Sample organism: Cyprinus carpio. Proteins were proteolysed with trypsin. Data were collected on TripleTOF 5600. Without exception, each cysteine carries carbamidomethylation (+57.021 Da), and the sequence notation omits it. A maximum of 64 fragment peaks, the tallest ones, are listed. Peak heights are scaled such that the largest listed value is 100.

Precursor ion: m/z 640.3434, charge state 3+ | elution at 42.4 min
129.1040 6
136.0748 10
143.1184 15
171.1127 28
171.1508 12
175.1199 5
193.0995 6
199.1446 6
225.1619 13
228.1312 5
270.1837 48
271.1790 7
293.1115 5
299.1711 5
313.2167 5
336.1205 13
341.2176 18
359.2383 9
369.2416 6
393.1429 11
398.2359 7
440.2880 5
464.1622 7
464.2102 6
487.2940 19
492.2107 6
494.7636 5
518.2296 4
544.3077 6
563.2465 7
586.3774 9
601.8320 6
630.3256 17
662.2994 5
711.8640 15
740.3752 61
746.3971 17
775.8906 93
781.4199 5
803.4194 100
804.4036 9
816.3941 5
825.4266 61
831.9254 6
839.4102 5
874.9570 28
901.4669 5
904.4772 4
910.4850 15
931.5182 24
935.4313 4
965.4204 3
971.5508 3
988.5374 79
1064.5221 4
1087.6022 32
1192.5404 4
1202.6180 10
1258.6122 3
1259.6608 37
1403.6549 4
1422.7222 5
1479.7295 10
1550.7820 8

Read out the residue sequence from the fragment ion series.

Precursor at m/z 640.3434 and 3+, hence neutral mass 1918.008 Da.

y series, read from the C-terminus, beginning at water plus a proton (19.018):
y1 175.1199: +156.1021 = R
y3 359.2383: +184.1184 = a mass that would fit A + L/I
y4 487.2940: +128.0557 = Q
y5 586.3774: +99.0834 = V
y6 746.3971: +160.0197 = C(+57.02)
y7 803.4194: +57.0223 = G
y8 931.5182: +128.0988 = K
y9 988.5374: +57.0192 = G
y10 1087.6022: +99.0648 = V
y11 1202.6180: +115.0158 = D
y13 1422.7222: +220.1042 = a mass that would fit G + Y
y14 1479.7295: +57.0073 = G
y15 1550.7820: +71.0525 = A
Step from the last y ion to MH+: 368.23 = residues not identified by this step

From a start of one proton (1.007), the b ions read from the N-terminal end:
b2 171.1127: +170.1054 = a mass that would fit A + V, or G + L/I
b3 270.1837: +99.0710 = V
b5 440.2880: +170.1043 = a mass that would fit A + V, or G + L/I

Across the two ladders, b 270.1837 to the complement of y 1550.7820: 99.06 = V

These singly charged ions give only part of the sequence: [170.1054 Da]VVAG[220.1042 Da]DVGKGCVQ[184.1184 Da]R.

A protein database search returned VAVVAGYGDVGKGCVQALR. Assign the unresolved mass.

The gap of 170.1054 is VA, calculated 170.106.
The gap of 220.1042 is YG, calculated 220.085.
The gap of 184.1184 is AL, calculated 184.121.
Its calculated mass is 1918.009 Da, and the precursor gives 1918.008.

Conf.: firm
Labelled peaks: 175.1199 [y1 +R] | 359.2383 [y3 +AL] | 487.2940 [y4 +Q] | 586.3774 [y5 +V] | 746.3971 [y6 +C] | 803.4194 [y7 +G] | 931.5182 [y8 +K] | 988.5374 [y9 +G] | 494.7636 [y9^2] | 1087.6022 [y10 +V] | 544.3077 [y10^2] | 1202.6180 [y11 +D] | 1259.6608 [y12 +G] | 630.3256 [y12^2] | 1422.7222 [y13 +Y] | 711.8640 [y13^2] | 1479.7295 [y14 +G] | 740.3752 [y14^2] | 1550.7820 [y15 +A] | 775.8906 [y15^2] | 825.4266 [y16^2 +V] | 874.9570 [y17^2 +V] | 910.4850 [y18^2 +A] | 171.1127 [b2 +VA] | 270.1837 [b3 +V] | 440.2880 [b5 +VA] | 271.1790 [y2-NH3] | 901.4669 [y18-H2O^2] | 143.1184 [a2] | 171.1508 [int(VV-CO)] | 199.1446 [int(VV)] | 299.1711 [int(VQA)] | 336.1205 [int(YGD)] | 341.2176 [int(AVVA)] | 393.1429 [int(GYGD)] | 136.0748 [immonium Y]